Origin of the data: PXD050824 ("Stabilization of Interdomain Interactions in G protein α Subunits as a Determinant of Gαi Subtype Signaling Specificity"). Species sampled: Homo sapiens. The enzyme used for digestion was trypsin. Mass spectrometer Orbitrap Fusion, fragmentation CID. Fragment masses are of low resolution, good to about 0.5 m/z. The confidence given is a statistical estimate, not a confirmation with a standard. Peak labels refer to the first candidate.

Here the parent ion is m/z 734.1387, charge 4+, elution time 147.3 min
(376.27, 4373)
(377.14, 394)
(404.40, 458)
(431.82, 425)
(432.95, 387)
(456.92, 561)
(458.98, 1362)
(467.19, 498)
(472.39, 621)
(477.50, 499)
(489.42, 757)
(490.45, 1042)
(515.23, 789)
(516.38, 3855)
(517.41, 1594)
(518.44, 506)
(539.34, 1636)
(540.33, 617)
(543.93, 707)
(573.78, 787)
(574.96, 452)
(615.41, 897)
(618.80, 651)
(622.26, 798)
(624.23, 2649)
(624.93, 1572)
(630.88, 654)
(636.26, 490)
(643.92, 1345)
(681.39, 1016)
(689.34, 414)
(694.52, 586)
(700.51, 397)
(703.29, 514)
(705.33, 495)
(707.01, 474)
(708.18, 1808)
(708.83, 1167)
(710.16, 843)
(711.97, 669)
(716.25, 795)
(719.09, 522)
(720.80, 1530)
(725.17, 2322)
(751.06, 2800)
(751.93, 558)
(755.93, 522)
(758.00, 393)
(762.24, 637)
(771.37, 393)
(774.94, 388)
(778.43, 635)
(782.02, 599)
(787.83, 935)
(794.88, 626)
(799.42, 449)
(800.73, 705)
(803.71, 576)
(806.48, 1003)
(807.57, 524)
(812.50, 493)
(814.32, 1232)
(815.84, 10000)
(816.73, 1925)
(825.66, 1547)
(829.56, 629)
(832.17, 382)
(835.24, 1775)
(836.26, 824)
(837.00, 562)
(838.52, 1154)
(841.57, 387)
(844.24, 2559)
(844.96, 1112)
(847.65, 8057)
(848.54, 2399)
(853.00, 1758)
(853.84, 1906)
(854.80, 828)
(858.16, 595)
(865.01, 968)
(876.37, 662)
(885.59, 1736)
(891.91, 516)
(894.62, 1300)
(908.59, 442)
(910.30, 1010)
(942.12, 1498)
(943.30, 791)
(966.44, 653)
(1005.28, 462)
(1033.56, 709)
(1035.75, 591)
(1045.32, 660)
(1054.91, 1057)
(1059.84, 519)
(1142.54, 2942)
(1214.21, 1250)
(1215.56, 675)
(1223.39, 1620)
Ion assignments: 376.27 (y1), 377.14 (y1 isotope), 489.42 (y2), 751.06 (b12-H2O(2+)), 815.84 (y12(2+)), 844.24 (y13(2+) or b13-H2O(2+)), 853.00 (b13(2+)), 894.62 (y14(2+)), 910.30 (b14(2+)), 1033.56 (b7), 1214.21 (b20-H2O(2+)), 1223.39 (b20(2+))
Peptide call: [TMT6plex]-DMDLTEVITGTLWNLSSHDSIK[TMT6plex], good, 90%
Modifications: a TMT 6/10/11-plex tag on the N-terminus and a TMT 6/10/11-plex tag on K22
Formula: C123[13C]8H211N29[15N]2O42S
Error: -0.0 ppm
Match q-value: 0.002
Protein match: Catenin delta-1 (CTNND1, O60716)
Taxon: Homo sapiens
Measured neutral mass: 2932.526 Da
Order not fixed by the main ion series: D1-V7, T9-G10, T11-W13, L15-S20